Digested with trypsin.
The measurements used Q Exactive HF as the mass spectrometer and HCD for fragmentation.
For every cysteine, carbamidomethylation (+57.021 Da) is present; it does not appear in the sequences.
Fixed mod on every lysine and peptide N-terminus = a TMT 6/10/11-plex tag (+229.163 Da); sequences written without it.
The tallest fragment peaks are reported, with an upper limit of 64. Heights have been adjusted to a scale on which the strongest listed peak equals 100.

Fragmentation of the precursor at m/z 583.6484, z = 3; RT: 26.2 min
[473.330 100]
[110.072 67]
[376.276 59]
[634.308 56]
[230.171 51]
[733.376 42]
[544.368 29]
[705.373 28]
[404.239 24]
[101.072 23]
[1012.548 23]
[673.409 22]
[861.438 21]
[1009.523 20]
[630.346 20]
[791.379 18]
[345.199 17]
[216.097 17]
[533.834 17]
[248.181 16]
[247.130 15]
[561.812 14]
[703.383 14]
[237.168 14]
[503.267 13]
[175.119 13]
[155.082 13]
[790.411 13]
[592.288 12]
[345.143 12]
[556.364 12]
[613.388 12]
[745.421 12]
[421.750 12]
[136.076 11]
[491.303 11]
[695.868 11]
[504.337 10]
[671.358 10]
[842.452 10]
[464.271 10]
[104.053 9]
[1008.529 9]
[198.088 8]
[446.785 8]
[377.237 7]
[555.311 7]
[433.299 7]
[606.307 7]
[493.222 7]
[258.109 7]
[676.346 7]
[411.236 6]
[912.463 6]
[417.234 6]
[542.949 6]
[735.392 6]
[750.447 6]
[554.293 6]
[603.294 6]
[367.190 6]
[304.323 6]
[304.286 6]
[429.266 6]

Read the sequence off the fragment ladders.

Precursor (3+) at m/z 583.6484: neutral mass 1747.923 Da.

From a start of water plus a proton (19.018), the y ions read from the C-terminal end:
y1 376.276: +357.258 = K(+229.16)
y2 473.330: +97.054 = P
y3 544.368: +71.038 = A
y4 673.409: +129.041 = E
Taking the last y ion from MH+ leaves 1075.52 = an unresolved gap

b ladder as read from the N-terminus, with a proton (1.007) as the base:
b1 345.199: +344.192 = possibly D, after taking off the terminal +229.16
b3 503.267: +158.068 = perhaps A + S, or G + T (order unknown)
b4 634.308: +131.041 = M
b5 733.376: +99.068 = V
b6 861.438: +128.062 = Q

b 861.438 plus y 673.409 differs from the neutral mass plus two protons by 215.09 = perhaps N + T, or Q + S (order unknown)

Result: [344.192 Da][158.068 Da]MVQ[215.09 Da]EAPK, incomplete where a mass is shown.

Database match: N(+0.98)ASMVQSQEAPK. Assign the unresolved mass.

(+229.16)-N(+0.98) weighs 344.190, for the gap of 344.192.
AS weighs 158.069, for the gap of 158.068.
SQ weighs 215.091, for the gap of 215.09.
The whole peptide comes to 1747.918 Da, against 1747.923 measured.

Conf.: 0.99
Fragment ions:
- imm. Q, 101.072
- imm. M, 104.053
- whole tag, 230.171
- y2^2+, 237.168
- int(SQE), 345.143
- b1, 345.199
- y1, 376.276
- y2, 473.330
- b3, 503.267
- y3, 544.368
- b4, 634.308
- y4, 673.409
- b5, 733.376
- b6, 861.438